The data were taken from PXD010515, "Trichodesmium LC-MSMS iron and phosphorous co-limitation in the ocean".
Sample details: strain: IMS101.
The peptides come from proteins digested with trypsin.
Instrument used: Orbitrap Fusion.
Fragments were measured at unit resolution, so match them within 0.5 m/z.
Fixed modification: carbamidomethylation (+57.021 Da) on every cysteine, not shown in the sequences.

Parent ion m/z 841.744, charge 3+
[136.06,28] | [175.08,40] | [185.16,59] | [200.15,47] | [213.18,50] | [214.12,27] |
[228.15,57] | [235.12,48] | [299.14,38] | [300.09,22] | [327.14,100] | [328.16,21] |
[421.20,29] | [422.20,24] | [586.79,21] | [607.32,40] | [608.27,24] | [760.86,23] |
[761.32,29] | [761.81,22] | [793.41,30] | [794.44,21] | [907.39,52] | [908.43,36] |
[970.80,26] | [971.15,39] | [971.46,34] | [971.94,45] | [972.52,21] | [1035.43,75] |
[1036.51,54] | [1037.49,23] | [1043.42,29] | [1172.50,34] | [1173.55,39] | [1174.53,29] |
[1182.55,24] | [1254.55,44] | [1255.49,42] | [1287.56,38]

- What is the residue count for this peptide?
  Its length is 20 residues.

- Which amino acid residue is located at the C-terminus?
  It is arginine (R).

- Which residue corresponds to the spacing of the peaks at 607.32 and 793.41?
  gap=186.09; residue=tryptophan (W); residue mass=186.08

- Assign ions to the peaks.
  136.06 immonium Y | 175.08 y1 | 185.16 a2 | 213.18 b2 | 299.14 a3 | 327.14 b3 | 421.20 y3 | 586.79 y8 2+ | 607.32 y4 | 761.32 y11 2+ | 793.41 y5 | 907.39 y6 | 908.43 y6 M+1 | 1035.43 y7 | 1036.51 y7 M+1 | 1043.42 b17-NH3 2+ or b17-H2O 2+ | 1172.50 y8

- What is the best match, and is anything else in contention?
  IVNLAYVDDSFNHQNWWFVR
Chance of being right: 99%